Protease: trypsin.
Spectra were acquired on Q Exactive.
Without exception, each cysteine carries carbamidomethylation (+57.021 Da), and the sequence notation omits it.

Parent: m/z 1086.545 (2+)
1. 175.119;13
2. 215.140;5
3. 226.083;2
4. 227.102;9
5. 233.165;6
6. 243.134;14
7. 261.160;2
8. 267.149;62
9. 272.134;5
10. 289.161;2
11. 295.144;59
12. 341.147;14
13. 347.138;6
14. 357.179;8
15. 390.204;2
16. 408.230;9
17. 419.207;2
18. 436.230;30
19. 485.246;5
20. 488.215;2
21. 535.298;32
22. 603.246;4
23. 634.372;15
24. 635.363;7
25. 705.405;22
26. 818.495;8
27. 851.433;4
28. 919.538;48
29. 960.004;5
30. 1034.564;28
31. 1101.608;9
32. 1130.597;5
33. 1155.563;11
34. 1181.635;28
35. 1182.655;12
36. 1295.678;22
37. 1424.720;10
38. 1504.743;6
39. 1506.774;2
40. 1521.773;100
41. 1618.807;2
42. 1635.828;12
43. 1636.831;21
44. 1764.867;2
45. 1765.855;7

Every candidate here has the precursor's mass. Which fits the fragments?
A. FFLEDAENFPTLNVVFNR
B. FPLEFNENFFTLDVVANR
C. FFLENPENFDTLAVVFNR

It is C, FFLENPENFDTLAVVFNR. The b and y ion matches total 9 for A, 6 for B and 17 for C.

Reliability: 99%
Interpreted peaks:
y13: 1521.773
a2: 267.149
b2: 295.144
y8: 919.538
y4: 535.298
y3: 436.230
y10: 1181.635
y9: 1034.564
y6: 705.405
y11: 1295.678
y14 iso1: 1636.831
y5: 634.372
LE internal: 243.134
ENP internal: 341.147
y1: 175.119
y14: 1635.828
y12: 1424.720
PE internal: 227.102
b3: 408.230
LEN internal: 357.179
y7: 818.495
y13-17: 1504.743
FL-28 internal: 233.165
TL internal: 215.140
y2-17: 272.134
PENFD internal: 603.246
y2: 289.161
PENF internal: 488.215
y15: 1764.867
FL internal: 261.160
FLE internal: 390.204
y3-17: 419.207